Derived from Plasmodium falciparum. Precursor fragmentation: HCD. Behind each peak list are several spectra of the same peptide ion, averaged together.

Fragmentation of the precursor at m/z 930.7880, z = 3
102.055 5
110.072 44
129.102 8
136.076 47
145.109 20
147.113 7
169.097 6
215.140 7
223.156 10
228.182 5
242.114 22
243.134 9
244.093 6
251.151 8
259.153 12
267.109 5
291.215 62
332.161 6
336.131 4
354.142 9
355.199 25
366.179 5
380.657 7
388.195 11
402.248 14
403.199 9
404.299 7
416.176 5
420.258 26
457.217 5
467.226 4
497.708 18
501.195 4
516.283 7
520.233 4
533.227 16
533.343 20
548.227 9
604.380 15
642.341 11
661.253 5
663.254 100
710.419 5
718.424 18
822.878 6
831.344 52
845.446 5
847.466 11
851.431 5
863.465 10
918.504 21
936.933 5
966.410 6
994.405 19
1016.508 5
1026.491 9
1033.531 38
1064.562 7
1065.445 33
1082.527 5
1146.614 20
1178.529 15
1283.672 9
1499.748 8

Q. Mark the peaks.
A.
imm E	102.055
imm H	110.072
imm Y	136.076
intact tag	145.109
PA internal	169.097
LE-CO internal	215.140
HI-CO internal	223.156
LE internal	243.134
EN internal	244.093
HI internal	251.151
b1	259.153
EH internal	267.109
y1	291.215
PAY internal	332.161
SEH-H2O internal	336.131
SEH internal	354.142
HID internal	366.179
b2	388.195
y2-H2O	402.248
PAYA internal	403.199
y2	420.258
LSEH internal	467.226
PAYAL internal	516.283
a3	520.233
y3	533.343
b3	548.227
y4	604.380
y10 2+	642.341
b4	663.254
y5	718.424
b13 2+	822.878
b6	831.344
y6	847.466
y14 2+	863.465
y7	918.504
b15 2+	936.933
a7	966.410
b7	994.405
y8-NH3	1016.508
y8	1033.531
y18 2+	1064.562
b8	1065.445
y9	1146.614
b9	1178.529
y10	1283.672
y12	1499.748

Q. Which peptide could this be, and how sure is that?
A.
1. [iTRAQ4plex]-NEC[Carbamidomethyl]DPAYALLSEHIDAENALEK[iTRAQ4plex] (0.99)

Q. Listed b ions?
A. b1, b2, b3, b4, b6, b7, b8, b9, b13 and b15.